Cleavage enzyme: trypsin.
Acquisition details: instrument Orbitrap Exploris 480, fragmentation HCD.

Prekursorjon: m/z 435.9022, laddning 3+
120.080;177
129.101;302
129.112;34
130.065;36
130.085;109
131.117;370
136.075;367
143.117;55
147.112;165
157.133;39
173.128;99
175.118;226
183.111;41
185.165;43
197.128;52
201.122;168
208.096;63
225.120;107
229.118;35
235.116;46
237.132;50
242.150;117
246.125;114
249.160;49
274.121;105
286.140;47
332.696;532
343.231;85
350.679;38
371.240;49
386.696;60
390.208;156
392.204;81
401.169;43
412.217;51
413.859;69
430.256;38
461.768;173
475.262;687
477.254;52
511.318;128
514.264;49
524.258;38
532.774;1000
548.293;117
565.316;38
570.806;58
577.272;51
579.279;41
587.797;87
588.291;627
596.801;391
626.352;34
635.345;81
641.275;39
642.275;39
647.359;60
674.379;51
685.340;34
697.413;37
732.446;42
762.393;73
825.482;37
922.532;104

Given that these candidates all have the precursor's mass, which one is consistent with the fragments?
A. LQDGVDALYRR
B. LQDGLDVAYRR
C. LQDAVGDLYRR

LQDGLDVAYRR, listed as B. How many b and y ions does each candidate match? 5 for A, 8 for B and 6 for C.

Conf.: 0.99
What each peak is: imm. R = 129.11; imm. Y = 136.08; y1 = 175.12; internal-LD-CO = 201.12; b2-NH3 = 225.12; internal-LD = 229.12; b2 = 242.15; internal-DGL = 286.14; y5++ = 332.70; y6++ = 390.21; y8++ = 475.26; y3-NH3 = 477.25; y9-NH3++ = 524.26; y9++ = 532.77; y4-NH3 = 548.29; y4 = 565.32; y10-H2O++ = 587.80; y10-NH3++ = 588.29; y10++ = 596.80; y5-NH3 = 647.36; y6-NH3 = 762.39